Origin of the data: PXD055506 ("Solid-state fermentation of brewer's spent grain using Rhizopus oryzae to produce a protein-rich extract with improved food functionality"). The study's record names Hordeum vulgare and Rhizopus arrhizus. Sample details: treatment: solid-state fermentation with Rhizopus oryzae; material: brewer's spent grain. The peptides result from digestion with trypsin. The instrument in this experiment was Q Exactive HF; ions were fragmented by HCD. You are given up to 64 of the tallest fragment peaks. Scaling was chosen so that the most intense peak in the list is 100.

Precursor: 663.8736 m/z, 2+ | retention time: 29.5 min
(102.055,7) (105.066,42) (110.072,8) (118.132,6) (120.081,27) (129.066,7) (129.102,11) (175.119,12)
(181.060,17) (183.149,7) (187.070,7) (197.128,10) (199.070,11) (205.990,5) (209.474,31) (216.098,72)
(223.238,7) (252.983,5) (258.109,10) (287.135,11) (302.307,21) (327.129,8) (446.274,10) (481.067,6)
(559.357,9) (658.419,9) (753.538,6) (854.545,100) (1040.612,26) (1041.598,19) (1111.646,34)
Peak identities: y1 at 175.12, y4 at 446.27, y5 at 559.36, y6 at 658.42, y8 at 854.55, y10 at 1040.61, y11 at 1111.65, b2 at 216.10, b3 at 287.14, b2-NH3 at 199.07, b4-NH3 at 327.13, int(AG) at 129.07, int(GE) at 187.07, int(PV) at 197.13, int(AGE) at 258.11, imm. E at 102.06
Leading candidate: SQAGEPVVIASIR
Certainty: almost certain
Also possible: -
Formula: C57H99N17O19 | Theoretical neutral mass: 1325.7303 Da | Precursor error: +1.8 ppm | Explained intensity: 61% | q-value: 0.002 | Neutral mass: 1325.733 Da | Residues the ladder does not order: S1-Q2, G4-E5, P6-V7, A10-I12